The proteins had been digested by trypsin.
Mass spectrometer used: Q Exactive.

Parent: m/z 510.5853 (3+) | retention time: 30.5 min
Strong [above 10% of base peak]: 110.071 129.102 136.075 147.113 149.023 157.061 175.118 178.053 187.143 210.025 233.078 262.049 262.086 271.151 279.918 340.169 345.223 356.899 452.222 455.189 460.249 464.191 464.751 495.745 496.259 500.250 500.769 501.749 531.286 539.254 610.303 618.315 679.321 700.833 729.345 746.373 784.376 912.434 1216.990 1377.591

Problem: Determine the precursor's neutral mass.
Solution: The expression (m/z − 1.00728) × 3 evaluates to 1528.734 Da.

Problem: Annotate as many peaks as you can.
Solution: y1 +R = 175.12; y3 +GL = 345.22; y4 +D = 460.25; y5 +A = 531.29; y6 +S = 618.32; y7 +Q = 746.37; b2 +RN = 271.15; b4 +PQ = 496.26; b5 +N = 610.30; b7 +SS = 784.38; b8 +Q = 912.43; y7-NH3 = 729.35; b6-H2O = 679.32; b6-H2O++ = 340.17

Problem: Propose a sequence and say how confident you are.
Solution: RNPQNSSQSADGLR (secure)